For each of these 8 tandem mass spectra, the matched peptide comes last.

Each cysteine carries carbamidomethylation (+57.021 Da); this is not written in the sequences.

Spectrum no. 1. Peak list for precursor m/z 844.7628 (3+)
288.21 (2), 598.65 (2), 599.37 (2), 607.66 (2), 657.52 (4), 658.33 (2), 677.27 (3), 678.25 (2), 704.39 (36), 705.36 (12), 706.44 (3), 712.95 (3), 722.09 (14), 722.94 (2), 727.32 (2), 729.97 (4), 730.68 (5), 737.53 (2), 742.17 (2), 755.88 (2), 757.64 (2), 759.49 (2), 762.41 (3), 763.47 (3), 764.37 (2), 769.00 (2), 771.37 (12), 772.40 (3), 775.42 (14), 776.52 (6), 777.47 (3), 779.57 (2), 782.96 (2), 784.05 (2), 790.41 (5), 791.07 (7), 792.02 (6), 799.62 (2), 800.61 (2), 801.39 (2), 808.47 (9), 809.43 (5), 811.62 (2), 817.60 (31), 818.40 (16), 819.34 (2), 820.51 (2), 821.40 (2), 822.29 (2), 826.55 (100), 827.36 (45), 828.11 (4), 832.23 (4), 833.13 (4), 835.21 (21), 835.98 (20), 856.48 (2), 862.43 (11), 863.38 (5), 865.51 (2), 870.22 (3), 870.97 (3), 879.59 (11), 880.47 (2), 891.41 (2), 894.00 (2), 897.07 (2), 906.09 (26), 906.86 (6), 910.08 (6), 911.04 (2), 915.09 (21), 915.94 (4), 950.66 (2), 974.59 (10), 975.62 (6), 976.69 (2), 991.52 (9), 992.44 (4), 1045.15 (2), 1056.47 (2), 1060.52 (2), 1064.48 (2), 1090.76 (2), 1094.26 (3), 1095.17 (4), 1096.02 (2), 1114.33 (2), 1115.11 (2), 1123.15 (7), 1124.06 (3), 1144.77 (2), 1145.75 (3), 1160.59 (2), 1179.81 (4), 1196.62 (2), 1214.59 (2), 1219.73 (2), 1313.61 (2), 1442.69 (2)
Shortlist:
#1 DALSYHGAQLSAVEVESAPYGVLR (almost certain)
PTMs: none | Elemental formula: C112H174N30O37 | Matched intensity: 34% | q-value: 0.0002 | Taxon: Chlamydomonas reinhardtii
Annotation:
m/z 288.21: y2+
m/z 704.39: y6+
m/z 775.42: y7+
m/z 862.43: y8+
m/z 991.52: y9+
m/z 1090.76: y10+
m/z 1313.61: b13+
m/z 657.52: b13++
m/z 722.09: b14++
m/z 771.37: b15++
m/z 879.59: b17++
m/z 915.09: b18++
m/z 1045.15: b20++
m/z 1123.15: b22++
m/z 1179.81: b23++
m/z 974.59: y9-NH3+
m/z 906.09: b18-H2O++
m/z 705.36: y6+ isotope
m/z 776.52: y7+ isotope
m/z 863.38: y8+ isotope
m/z 975.62: y9-NH3+ isotope
m/z 992.44: y9+ isotope

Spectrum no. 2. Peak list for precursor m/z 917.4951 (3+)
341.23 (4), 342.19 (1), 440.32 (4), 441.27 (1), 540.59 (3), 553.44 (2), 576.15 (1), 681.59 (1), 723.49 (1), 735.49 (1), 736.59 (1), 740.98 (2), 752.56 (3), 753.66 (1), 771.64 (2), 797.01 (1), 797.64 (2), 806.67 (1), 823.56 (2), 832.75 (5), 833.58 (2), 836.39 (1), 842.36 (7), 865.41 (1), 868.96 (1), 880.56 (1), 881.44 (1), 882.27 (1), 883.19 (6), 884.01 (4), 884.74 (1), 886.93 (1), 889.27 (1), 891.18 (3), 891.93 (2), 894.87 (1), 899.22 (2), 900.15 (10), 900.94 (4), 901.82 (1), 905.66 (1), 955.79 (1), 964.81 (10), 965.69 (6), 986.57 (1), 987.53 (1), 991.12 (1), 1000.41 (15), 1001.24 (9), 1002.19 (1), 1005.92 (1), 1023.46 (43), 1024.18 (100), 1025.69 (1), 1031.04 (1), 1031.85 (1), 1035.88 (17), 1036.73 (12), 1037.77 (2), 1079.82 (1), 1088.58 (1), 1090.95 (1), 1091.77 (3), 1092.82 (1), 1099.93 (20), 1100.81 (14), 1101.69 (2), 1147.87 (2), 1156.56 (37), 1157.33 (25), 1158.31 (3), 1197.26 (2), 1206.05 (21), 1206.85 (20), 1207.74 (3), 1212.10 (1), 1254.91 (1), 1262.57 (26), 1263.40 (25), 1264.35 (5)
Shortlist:
#1 NILVLQAAYTALEEAACPVLAAVHGR (almost certain)
PTMs: only the fixed ones | Elemental formula: C122H200N34O36S | Matched intensity: 33% | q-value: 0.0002 | Taxon: Chlamydomonas reinhardtii
Annotation:
m/z 540.59: y10++
m/z 832.75: y16++
m/z 883.19: y17++
m/z 1000.41: y19++
m/z 1035.88: y20++
m/z 1099.93: y21++
m/z 1156.56: y22++
m/z 1206.05: y23++
m/z 1262.57: y24++
m/z 341.23: b3+
m/z 440.32: b4+
m/z 752.56: b7+
m/z 964.81: y18++ or b18++
m/z 441.27: b4+ isotope
m/z 753.66: b7+ isotope

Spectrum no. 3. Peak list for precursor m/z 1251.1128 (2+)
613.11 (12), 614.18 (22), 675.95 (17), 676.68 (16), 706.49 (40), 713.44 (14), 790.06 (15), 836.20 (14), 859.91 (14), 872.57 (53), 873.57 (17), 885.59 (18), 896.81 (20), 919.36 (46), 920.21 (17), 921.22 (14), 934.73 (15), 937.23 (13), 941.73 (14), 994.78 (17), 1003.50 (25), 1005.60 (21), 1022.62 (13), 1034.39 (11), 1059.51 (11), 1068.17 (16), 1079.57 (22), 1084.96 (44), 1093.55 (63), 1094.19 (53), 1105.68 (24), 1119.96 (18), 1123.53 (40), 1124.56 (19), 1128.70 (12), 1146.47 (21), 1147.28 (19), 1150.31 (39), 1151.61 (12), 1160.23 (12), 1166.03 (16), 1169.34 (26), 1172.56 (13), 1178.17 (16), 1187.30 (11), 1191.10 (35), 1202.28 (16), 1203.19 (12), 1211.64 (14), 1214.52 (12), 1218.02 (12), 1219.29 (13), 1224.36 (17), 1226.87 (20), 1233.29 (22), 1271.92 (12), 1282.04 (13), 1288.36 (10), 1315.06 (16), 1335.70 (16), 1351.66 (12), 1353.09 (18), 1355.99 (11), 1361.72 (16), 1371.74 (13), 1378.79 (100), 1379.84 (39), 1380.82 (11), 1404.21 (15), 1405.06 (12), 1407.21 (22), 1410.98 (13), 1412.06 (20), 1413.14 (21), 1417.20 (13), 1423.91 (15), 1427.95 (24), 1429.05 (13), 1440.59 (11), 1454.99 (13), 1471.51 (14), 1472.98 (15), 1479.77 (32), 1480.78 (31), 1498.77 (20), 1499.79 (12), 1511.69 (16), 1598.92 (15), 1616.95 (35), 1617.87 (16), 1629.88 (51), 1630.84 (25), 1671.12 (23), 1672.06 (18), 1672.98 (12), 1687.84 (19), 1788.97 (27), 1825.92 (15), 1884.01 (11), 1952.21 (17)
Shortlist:
#1 MALPHYTAHTPMFMPVGTQGSVK (almost certain)
PTMs: none | Elemental formula: C112H173N29O30S3 | Matched intensity: 39% | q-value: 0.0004 | Taxon: Chlamydomonas reinhardtii
Annotation:
m/z 872.57: y9+
m/z 1003.50: y10+
m/z 1378.79: y13+
m/z 1479.77: y14+
m/z 1616.95: y15+
m/z 1687.84: y16+
m/z 1788.97: y17+
m/z 1952.21: y18+
m/z 1093.55: y20++
m/z 1150.31: y21++
m/z 713.44: b6+
m/z 885.59: b8+
m/z 1022.62: b9+
m/z 1123.53: b10+
m/z 1351.66: b12+
m/z 1498.77: b13+
m/z 1629.88: b14+
m/z 1825.92: b16+
m/z 1361.72: y13-NH3+
m/z 1105.68: b10-H2O+
m/z 676.68: y7+ or b12++
m/z 873.57: y9+ isotope
m/z 1124.56: b10+ isotope
m/z 1379.84: y13+ isotope
m/z 1480.78: y14+ isotope
m/z 1499.79: b13+ isotope
m/z 1617.87: y15+ isotope
m/z 1630.84: b14+ isotope

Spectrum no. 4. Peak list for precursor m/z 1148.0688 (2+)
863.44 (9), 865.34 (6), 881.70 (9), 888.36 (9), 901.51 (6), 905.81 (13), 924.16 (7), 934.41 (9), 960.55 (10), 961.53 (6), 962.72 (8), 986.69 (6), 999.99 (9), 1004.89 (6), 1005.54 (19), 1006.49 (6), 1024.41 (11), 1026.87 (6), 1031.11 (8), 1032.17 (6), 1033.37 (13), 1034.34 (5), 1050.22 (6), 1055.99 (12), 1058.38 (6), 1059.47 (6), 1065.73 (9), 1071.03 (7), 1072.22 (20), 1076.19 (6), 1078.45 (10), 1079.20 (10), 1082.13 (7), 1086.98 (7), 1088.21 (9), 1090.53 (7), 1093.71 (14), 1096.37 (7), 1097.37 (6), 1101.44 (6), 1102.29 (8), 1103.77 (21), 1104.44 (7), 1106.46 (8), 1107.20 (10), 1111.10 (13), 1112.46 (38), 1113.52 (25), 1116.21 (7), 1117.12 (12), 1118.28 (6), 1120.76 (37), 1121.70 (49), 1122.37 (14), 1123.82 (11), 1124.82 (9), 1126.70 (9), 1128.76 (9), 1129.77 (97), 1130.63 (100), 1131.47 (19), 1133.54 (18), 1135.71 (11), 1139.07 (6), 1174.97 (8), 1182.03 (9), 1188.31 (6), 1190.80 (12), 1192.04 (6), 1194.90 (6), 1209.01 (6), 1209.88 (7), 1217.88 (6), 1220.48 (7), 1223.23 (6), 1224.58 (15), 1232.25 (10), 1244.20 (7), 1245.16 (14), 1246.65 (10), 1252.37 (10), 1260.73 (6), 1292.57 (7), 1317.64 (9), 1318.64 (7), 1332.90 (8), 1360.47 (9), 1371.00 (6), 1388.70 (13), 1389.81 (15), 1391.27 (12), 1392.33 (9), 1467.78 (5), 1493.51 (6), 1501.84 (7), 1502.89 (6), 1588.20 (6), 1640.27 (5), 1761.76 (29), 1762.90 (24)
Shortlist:
#1 WLAYPYIAALQAATAEEEER (highly likely)
PTMs: none | Elemental formula: C105H155N25O33 | Matched intensity: 15% | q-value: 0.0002 | Taxon: Chlamydomonas reinhardtii
Annotation:
m/z 863.44: y7+
m/z 934.41: y8+
m/z 1005.54: y9+
m/z 1133.54: y10+
m/z 1246.65: y11+
m/z 1317.64: y12+
m/z 1388.70: y13+
m/z 1501.84: y14+
m/z 1761.76: y16+
m/z 881.70: y16++
m/z 960.55: b8-H2O+
m/z 961.53: b8-H2O+ isotope
m/z 1006.49: y9+ isotope
m/z 1318.64: y12+ isotope
m/z 1502.89: y14+ isotope
m/z 1762.90: y16+ isotope

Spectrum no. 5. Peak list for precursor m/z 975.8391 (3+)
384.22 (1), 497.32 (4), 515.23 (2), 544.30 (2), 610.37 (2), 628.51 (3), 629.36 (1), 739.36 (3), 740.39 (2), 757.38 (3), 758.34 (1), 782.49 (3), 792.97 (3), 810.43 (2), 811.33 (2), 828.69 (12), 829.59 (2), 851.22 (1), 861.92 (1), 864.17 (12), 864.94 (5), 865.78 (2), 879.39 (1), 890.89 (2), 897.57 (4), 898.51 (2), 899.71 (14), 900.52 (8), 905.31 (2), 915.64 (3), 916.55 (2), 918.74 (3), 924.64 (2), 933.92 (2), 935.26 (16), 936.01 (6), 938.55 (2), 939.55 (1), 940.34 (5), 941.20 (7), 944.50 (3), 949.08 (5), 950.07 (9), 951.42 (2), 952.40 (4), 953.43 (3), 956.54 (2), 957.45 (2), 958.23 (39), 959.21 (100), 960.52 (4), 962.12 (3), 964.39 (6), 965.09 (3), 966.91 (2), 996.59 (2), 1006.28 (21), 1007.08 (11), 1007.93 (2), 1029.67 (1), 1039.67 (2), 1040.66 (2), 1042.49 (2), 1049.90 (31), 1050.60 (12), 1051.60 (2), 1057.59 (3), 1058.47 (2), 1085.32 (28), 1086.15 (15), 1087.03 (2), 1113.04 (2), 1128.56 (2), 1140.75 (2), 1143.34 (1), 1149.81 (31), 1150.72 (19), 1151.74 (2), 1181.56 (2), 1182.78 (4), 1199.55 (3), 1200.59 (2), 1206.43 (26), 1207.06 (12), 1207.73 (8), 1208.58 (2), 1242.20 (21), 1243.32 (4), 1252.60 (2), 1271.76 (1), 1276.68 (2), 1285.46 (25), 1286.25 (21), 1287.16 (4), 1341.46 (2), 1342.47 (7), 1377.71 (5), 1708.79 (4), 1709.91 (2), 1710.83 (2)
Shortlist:
#1 TAALSALEASAAAAAAQAEALREQLGAADGR (highly likely)
PTMs: none | Elemental formula: C121H205N39O45 | Matched intensity: 36% | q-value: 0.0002 | Taxon: Chlamydomonas reinhardtii
Annotation:
m/z 792.97: y15++
m/z 864.17: y17++
m/z 899.71: y18++
m/z 935.26: y19++
m/z 1006.28: y21++
m/z 1049.90: y22++
m/z 1085.32: y23++
m/z 1149.81: y24++
m/z 1206.43: y25++
m/z 1285.46: y27++
m/z 515.23: b6+
m/z 628.51: b7+
m/z 757.38: b8+
m/z 915.64: b10+
m/z 1057.59: b12+
m/z 1199.55: b14+
m/z 497.32: b6-H2O+
m/z 739.36: b8-H2O+
m/z 810.43: b9-H2O+
m/z 828.69: y16++ or b9+
m/z 629.36: b7+ isotope
m/z 740.39: b8-H2O+ isotope
m/z 758.34: b8+ isotope
m/z 1058.47: b12+ isotope
m/z 1200.59: b14+ isotope

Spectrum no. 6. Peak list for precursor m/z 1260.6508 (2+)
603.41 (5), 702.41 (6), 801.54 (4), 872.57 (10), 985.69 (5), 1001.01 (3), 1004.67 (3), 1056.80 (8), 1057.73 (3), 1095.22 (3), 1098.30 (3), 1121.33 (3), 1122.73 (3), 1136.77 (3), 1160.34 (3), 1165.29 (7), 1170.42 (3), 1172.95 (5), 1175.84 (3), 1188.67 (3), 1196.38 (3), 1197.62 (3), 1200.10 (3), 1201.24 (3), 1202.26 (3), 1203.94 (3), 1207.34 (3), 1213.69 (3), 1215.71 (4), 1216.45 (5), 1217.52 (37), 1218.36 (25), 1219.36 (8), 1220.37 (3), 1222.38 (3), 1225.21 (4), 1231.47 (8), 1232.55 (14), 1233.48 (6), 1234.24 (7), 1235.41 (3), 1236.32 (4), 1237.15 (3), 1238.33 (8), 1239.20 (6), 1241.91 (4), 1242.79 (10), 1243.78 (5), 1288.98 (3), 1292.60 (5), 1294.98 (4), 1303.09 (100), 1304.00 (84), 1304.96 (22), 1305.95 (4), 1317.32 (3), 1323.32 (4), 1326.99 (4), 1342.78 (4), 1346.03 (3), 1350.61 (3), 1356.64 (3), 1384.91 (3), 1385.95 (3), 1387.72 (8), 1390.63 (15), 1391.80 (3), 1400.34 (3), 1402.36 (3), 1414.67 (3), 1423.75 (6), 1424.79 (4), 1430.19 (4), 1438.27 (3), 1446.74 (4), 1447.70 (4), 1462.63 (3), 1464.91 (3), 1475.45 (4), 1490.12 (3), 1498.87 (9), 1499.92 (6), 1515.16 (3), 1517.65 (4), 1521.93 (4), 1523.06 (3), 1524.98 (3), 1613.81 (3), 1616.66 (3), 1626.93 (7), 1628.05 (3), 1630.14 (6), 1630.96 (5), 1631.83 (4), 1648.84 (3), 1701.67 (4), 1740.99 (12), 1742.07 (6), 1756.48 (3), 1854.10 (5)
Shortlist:
#1 EFGSVFLNQNDNVALAVVAAGWAK (highly likely)
PTMs: none | Elemental formula: C115H174N30O34 | Matched intensity: 15% | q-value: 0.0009 | Taxon: Chlamydomonas reinhardtii
Annotation:
m/z 603.41: y6+
m/z 702.41: y7+
m/z 801.54: y8+
m/z 872.57: y9+
m/z 985.69: y10+
m/z 1056.80: y11+
m/z 1384.91: y14+
m/z 1498.87: y15+
m/z 1626.93: y16+
m/z 1740.99: y17+
m/z 1854.10: y18+
m/z 1648.84: b15+
m/z 1446.74: b13-H2O+
m/z 1447.70: b13-NH3+
m/z 1057.73: y11+ isotope
m/z 1385.95: y14+ isotope
m/z 1499.92: y15+ isotope
m/z 1628.05: y16+ isotope
m/z 1742.07: y17+ isotope

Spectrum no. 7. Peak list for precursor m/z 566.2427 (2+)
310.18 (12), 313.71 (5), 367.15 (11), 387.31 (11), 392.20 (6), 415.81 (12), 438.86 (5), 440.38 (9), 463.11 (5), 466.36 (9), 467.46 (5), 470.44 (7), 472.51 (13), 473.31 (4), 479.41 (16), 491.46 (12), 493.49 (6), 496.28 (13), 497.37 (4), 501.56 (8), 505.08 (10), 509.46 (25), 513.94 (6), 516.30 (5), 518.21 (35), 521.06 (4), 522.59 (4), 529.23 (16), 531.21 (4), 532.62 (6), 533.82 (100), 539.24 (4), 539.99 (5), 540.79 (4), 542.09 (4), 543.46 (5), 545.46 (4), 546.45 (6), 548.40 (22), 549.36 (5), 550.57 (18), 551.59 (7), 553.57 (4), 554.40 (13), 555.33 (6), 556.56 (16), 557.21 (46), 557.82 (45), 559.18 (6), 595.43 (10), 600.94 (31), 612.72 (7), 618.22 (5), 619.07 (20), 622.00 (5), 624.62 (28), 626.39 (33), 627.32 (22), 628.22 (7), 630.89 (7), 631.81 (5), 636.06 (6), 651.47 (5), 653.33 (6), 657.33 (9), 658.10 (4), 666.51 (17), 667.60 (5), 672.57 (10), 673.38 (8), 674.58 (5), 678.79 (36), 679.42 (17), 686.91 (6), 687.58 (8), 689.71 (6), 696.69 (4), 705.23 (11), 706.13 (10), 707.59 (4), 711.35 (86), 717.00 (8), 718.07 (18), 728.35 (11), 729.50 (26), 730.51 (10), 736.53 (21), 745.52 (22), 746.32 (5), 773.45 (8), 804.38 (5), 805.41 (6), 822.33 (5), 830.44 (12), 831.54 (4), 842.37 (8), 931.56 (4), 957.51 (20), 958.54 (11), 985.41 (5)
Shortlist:
#1 SSDNTMWYK (almost certain)
PTMs: none | Elemental formula: C49H70N12O17S | Matched intensity: 12% | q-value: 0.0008 | Taxon: Chlamydomonas reinhardtii
Annotation:
m/z 310.18: y2+
m/z 496.28: y3+
m/z 728.35: y5+
m/z 842.37: y6+
m/z 957.51: y7+
m/z 505.08: b5+
m/z 822.33: b7+
m/z 985.41: b8+
m/z 618.22: b6-H2O+
m/z 804.38: b7-H2O+
m/z 557.21: precursor-H2O++
m/z 497.37: y3+ isotope
m/z 958.54: y7+ isotope

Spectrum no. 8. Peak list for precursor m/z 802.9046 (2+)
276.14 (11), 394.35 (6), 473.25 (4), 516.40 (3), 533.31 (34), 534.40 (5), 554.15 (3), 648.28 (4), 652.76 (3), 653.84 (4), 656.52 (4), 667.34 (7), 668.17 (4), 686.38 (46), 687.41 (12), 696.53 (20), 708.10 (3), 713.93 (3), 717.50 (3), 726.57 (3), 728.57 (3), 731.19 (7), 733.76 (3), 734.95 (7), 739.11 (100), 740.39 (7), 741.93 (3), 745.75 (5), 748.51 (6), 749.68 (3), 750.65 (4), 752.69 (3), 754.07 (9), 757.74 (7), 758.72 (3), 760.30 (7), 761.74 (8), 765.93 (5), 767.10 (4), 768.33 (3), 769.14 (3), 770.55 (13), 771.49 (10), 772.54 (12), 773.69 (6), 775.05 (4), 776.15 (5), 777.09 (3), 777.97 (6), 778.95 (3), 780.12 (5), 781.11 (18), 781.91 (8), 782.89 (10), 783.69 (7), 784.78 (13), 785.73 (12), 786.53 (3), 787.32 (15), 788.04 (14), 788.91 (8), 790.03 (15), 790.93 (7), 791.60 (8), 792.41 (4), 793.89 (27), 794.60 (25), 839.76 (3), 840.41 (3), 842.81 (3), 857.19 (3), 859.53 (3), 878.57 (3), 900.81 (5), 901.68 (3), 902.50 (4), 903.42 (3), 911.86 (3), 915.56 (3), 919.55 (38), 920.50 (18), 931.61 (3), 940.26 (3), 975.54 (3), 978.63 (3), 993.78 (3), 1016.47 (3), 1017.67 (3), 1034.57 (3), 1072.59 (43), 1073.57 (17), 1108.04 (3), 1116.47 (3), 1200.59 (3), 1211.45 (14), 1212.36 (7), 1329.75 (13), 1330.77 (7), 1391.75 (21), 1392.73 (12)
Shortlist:
#1 GRPPYDLASDKETR (almost certain)
PTMs: none | Elemental formula: C68H109N21O24 | Matched intensity: 38% | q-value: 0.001 | Taxon: Chlamydomonas reinhardtii
Annotation:
m/z 276.14: y2+
m/z 533.31: y4+
m/z 919.55: y8+
m/z 1034.57: y9+
m/z 1391.75: y12+
m/z 696.53: y12++
m/z 686.38: b6+
m/z 1072.59: b10+
m/z 1200.59: b11+
m/z 1329.75: b12+
m/z 516.40: y4-NH3+
m/z 717.50: y6-H2O+
m/z 902.50: y8-NH3+
m/z 1016.47: y9-H2O+
m/z 793.89: precursor-H2O++
m/z 534.40: y4+ isotope
m/z 687.41: b6+ isotope
m/z 903.42: y8-NH3+ isotope
m/z 920.50: y8+ isotope
m/z 1073.57: b10+ isotope
m/z 1330.77: b12+ isotope
m/z 1392.73: y12+ isotope

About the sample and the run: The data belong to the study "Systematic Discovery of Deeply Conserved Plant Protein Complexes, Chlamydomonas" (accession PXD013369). This one is from Chlamydomonas reinhardtii. The proteins had been digested by trypsin. Fragment masses are of low resolution, good to about 0.5 m/z.